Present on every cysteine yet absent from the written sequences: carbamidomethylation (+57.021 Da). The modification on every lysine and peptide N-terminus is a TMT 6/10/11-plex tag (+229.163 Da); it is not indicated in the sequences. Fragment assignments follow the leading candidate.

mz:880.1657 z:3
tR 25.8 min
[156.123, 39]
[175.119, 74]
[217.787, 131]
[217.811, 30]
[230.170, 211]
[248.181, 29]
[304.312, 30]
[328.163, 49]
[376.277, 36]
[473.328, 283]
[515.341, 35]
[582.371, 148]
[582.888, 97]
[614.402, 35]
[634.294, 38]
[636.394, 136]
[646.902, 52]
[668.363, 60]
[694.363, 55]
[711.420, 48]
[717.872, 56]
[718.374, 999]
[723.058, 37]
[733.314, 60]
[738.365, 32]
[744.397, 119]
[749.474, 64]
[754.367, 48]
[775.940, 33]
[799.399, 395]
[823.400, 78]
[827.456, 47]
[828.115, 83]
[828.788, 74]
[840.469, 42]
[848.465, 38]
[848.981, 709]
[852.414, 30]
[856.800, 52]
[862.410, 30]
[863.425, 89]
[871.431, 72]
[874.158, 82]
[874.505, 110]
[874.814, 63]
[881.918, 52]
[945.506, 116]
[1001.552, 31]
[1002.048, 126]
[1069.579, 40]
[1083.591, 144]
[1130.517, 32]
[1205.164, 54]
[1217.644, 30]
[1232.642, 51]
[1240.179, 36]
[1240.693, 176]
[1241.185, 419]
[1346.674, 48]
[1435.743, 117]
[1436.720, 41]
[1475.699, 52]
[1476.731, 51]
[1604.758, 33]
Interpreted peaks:
m/z 376.277: y1 +K
m/z 473.328: y2 +P
m/z 636.394: y3 +Y
m/z 749.474: y4 +I
m/z 582.371: y6++ +GK
m/z 646.902: y7++ +E
m/z 711.420: y8++ +E
m/z 775.940: y9++ +E
m/z 840.469: y10++ +E
m/z 1217.644: b7
m/z 1346.674: b8 +E
m/z 1475.699: b9 +E
m/z 738.365: b9++
m/z 945.506: b11++ +GK
m/z 1002.048: b12++ +I
m/z 1083.591: b13++ +Y
m/z 874.158: precursor-H2O+++
m/z 874.505: precursor-NH3+++
m/z 230.170: whole tag
Top hit: GGKEEEEEEGKIYPK
Match confidence: 99%
Calculated monoisotopic mass: 2637.4673 Da; Bond coverage: 9 of 14; From protein: Secretogranin-1 (Chgb, O35314); Protein positions: 159-173; Order not fixed by the main ion series: G1-E5, G10-K11

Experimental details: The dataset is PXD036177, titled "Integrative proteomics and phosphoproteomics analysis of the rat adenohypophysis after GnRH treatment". Organism(s): Rattus norvegicus. Experimental condition: material: adenohypophysis; multiplexed conditions: negative control and GnRH (gonadorelin) treated. The peptides come from proteins digested with trypsin. The peptide ions were fragmented by HCD; the mass spectrometer was Q Exactive HF.